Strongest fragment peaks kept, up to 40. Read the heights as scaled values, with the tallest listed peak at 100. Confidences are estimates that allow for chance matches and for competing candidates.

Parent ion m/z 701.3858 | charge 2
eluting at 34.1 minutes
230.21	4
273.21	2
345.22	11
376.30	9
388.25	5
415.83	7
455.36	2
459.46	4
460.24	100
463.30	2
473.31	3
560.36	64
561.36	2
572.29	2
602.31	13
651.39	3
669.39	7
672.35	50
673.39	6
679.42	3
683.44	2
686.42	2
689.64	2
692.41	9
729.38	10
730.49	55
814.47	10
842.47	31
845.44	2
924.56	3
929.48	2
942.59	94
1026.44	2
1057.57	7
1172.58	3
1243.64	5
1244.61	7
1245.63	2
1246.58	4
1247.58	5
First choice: (tmt)-DDPDGIPSK(tmt) [99%]
Modified residues: a TMT 6/10/11-plex tag on the N-terminus and a TMT 6/10/11-plex tag on K9
Formula: C55[13C]8H102N12[15N]2O21
Calculated monoisotopic mass: 1400.7553 Da
Precursor error: +1.2 ppm
Explained intensity: 83%
Bond coverage: 7 of 8
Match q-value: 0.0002
Protein: Zinc finger MIZ domain-containing protein 1 (ZMIZ1, Q9ULJ6)
Taxon: Homo sapiens
Neutral mass: 1400.757 Da
Fragment ions: b1 = 345.22, y1 = 376.30, b2 = 460.24, y2 = 463.30, y3 = 560.36, y3 isotope = 561.36, b4 = 672.35, precursor-H2O++ = 692.41, b5 = 729.38, y5 = 730.49, a6 = 814.47, b6 = 842.47, y7-H2O = 924.56, y7 = 942.59, b8 = 1026.44, y8 = 1057.57

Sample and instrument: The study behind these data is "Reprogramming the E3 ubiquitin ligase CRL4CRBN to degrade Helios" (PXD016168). Origin (species): Homo sapiens. Experimental condition: run type: fraction series; strain: Jurkat; material: cells; health: T-cell acute lymphoblastic leukemia cell line; time: 4 hours; tmt channels: vehicle (DMSO) x3, ALV1 1 µM, ALV2 1 µM; fraction: 4. Protein digestion was performed with trypsin. Precursors were fragmented using CID; instrument: Orbitrap Fusion Lumos. Fragments were measured at unit resolution, so match them within 0.5 m/z.